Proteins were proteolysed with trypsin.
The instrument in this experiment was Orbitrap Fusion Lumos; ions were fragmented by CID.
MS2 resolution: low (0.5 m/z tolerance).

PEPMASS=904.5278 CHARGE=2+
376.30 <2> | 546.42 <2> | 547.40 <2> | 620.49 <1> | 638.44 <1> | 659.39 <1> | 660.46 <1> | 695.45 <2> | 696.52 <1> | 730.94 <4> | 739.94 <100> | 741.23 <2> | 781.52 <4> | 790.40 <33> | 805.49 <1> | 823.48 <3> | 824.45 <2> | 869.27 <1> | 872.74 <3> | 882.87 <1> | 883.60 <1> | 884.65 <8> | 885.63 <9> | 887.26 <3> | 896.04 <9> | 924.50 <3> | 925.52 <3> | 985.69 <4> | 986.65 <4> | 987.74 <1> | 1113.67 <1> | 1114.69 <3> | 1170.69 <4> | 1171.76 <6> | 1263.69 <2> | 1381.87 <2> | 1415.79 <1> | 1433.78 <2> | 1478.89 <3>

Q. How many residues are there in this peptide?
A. 15 residues in total.

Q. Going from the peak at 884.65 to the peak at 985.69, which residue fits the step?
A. The interval measures 101.04 and matches threonine (T), residue mass 101.05.

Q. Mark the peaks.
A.
  376.30 y1 +K[TMT6plex]
  546.42 y3 +GL
  884.65 y6 +PQL
  985.69 y7 +T
  1170.69 y9 +GQ
  739.94 y12²⁺ +PPL
  790.40 y13²⁺ +T
  638.44 b6
  695.45 b7 +G
  823.48 b8 +Q
  924.50 b9 +T
  805.49 b8-H2O
  1415.79 b14-NH3

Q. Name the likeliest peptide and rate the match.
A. TQTPPLGQTPQLGLK[TMT6plex]
Match probability: 0.99